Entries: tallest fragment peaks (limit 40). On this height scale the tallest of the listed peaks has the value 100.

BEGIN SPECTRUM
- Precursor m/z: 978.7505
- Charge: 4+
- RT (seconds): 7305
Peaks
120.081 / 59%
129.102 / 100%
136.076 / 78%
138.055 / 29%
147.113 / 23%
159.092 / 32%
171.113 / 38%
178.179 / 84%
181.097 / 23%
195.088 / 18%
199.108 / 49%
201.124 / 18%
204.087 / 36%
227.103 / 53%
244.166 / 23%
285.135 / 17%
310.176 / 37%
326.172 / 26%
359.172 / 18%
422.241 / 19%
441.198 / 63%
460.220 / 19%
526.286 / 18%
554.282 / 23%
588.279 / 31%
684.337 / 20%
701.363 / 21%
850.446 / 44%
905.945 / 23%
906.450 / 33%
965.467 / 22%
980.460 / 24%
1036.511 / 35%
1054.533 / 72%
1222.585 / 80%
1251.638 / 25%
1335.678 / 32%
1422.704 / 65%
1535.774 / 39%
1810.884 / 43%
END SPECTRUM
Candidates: {"TPFNQLASTKYPEVDLPTVGSMLSIWADRPSAEYK": "90%"}
Modifications: none
Formula: C177H271N43O55S
Calculated monoisotopic mass: 3910.9451 Da
Precursor mass error: +7.1 ppm
Share of listed intensity explained: 80%
Bond coverage: 15 of 34
Order not fixed by the main ion series: T1-P2, F3-N4, A7-Y11, P12-L16, P17-V19, G20-L23, R29-E33
What each peak is: imm. F (120.081), y1-H2O (129.102), imm. Y (136.076), y1 (147.113), imm. W (159.092), a2 (171.113), b2-H2O (181.097), b2 (199.108), internal TV (201.124), internal PE (227.103), y2 (310.176), internal PEV (326.172), internal PFN (359.172), internal PEVD (441.198), b4 (460.220), internal PEVDL (554.282), b5 (588.279), b6-NH3 (684.337), b6 (701.363), y7 (850.446), y16^2+ (905.945), y16^2+ 13C (906.450), y8 (965.467), y9 (1036.511), y19^2+ (1054.533), y10 (1222.585), b11 (1251.638), y11 (1335.678), y12 (1422.704), y16 (1810.884)

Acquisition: Proteins were digested with trypsin. Setup: Orbitrap Fusion Lumos, HCD.